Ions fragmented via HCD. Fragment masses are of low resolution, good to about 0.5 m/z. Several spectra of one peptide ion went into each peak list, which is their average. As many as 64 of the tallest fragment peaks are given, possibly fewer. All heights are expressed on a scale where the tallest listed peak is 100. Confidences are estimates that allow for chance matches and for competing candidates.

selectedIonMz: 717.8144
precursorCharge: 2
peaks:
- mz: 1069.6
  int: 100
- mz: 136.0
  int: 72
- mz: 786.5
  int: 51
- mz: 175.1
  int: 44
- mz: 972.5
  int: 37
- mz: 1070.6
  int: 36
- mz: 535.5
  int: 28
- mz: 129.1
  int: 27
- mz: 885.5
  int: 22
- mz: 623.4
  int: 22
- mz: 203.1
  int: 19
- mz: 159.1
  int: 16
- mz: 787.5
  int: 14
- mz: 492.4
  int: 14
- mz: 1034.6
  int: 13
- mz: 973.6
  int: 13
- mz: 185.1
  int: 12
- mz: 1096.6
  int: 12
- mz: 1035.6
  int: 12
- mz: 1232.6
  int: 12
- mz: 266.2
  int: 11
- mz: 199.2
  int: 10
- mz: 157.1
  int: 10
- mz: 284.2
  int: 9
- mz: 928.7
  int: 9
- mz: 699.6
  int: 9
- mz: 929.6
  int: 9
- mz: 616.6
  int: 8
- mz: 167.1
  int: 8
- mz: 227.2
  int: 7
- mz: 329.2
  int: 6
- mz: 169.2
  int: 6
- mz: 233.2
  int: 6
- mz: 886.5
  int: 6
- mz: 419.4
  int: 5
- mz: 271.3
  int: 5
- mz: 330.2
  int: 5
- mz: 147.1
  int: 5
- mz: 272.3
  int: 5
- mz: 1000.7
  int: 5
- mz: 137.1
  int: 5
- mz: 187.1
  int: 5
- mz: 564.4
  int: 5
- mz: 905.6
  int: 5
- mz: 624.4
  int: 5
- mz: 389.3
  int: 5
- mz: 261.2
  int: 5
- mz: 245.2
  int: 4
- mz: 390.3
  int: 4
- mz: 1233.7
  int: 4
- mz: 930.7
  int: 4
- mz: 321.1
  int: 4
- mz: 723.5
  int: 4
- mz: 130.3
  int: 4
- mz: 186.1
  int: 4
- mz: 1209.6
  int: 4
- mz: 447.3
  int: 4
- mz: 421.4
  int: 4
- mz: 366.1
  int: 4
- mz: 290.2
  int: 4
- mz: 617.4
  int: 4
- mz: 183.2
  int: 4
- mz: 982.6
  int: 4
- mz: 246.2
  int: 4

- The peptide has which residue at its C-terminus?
  Arginine, R.

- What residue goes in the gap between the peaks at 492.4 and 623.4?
  Taking the difference yields 131.0, in agreement with methionine (M), residue mass 131.0.

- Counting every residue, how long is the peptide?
  Residue count: 12.

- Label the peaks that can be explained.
  290.2 y2 +DR, 421.4 y3 +M, 492.4 y4 +A, 623.4 y5 +M, 786.5 y6 +Y, 885.5 y7 +V, 972.5 y8 +S, 1069.6 y9 +P, 535.5 y9++, 1232.6 y10 +Y, 203.1 b2 +AM, 366.1 b3 +Y, 185.1 b2-H2O, 175.1 y1 or a2, 136.0 immonium Y, 624.4 y5 isotope, 787.5 y6 isotope, 886.5 y7 isotope, 973.6 y8 isotope, 1070.6 y9 isotope, 1233.7 y10 isotope

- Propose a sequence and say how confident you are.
  AMYPSVYMAMDR
Estimated confidence: firm

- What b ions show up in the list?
  b2 and b3.

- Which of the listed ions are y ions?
  y2, y3, y4, y5, y6, y7, y8, y9 and y10.

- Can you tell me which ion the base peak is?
  m/z 1069.6 corresponds to y9, i.e. the last 9 residues (PSVYMAMDR), charge 1+.